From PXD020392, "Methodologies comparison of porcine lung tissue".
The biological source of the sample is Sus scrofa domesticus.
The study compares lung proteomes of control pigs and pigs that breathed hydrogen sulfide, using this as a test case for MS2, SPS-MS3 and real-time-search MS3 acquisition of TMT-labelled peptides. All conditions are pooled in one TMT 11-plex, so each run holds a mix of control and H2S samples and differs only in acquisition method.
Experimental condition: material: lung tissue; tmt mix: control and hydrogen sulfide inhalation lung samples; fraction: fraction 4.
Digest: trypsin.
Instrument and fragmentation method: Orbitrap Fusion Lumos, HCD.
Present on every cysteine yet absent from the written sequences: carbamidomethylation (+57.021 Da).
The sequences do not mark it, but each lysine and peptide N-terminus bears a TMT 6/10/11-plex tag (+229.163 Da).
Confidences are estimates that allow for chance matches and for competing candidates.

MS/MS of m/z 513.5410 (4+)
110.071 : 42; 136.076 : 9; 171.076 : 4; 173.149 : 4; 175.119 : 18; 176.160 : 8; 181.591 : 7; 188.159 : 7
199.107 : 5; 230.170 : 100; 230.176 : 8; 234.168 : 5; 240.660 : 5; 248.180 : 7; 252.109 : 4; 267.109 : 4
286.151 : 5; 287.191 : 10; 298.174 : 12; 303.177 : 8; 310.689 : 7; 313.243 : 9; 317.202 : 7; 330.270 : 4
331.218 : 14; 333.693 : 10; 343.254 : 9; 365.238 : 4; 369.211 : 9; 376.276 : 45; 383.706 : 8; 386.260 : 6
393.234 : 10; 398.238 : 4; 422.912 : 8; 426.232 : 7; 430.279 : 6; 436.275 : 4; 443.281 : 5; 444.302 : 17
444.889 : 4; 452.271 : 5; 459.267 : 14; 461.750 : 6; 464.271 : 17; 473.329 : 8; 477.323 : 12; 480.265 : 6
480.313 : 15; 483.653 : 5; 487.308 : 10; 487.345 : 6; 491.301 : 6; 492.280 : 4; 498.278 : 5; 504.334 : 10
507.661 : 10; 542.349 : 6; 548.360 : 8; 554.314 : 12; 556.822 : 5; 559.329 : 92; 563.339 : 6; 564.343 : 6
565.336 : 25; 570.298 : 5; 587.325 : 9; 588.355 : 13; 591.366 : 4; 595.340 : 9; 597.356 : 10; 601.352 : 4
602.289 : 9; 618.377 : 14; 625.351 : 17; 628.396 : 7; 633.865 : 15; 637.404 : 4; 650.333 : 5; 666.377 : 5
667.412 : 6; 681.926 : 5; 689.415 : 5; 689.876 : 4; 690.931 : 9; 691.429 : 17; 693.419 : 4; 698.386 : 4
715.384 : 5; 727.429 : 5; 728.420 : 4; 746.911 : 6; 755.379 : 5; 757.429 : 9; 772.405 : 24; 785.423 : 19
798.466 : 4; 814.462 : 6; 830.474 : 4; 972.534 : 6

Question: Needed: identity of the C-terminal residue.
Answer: R, arginine.

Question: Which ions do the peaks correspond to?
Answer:
- 230.170: whole tag
- 559.329: b3
- 110.071: imm H
- 565.336: y8++
- 772.405: y7
- 785.423: b5
- 175.119: y1
- 625.351: y9-NH3++
- 444.302: b2
- 633.865: y9++
- 459.267: y4
- 331.218: b1
- 587.325: y5
- 757.429: a5
- 422.912: y9+++
- 303.177: y2
- 746.911: y11++
- 461.750: b6++
- 286.151: y2-NH3
- 570.298: y5-NH3
- 755.379: y7-NH3
- 498.278: y11+++
- 556.822: y8-NH3++
- 715.384: y6
- 698.386: y10++
- 689.876: y10-NH3++

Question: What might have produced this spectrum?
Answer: TLDPEHKGQQGVQR
Probability: 0.99

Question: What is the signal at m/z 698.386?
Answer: The identity of the m/z 698.386 peak is y10++: the last 10 residues (EHKGQQGVQR), charge 2+.

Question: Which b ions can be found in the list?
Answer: b1, b2, b3, b5 and b6.